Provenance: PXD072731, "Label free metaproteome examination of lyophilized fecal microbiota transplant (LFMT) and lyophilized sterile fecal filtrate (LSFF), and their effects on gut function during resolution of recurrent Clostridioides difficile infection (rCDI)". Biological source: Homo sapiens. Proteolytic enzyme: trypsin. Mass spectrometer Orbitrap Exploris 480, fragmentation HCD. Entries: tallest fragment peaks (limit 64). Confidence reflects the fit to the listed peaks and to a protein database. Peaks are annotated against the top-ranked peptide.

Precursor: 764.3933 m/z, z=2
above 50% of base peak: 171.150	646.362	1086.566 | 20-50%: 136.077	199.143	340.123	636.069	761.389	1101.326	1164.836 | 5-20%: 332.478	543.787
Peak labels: 646.362 y5, 1086.566 y9, 171.150 a2, 199.143 b2, 761.389 y6, 543.787 y9 2+
Proposed peptide: VVDQPDLDPQFVR, 0.90
Mods: none; Monoisotopic mass: 1526.7729 Da; Matched intensity: 71%; Source protein: Cadherin-related family member 2 (CDHR2, Q9BYE9); Protein positions: 231-243; Precursor neutral mass: 1526.772 Da; Order not shown by the fragments: D3-Q4, P5-L7, P9-R13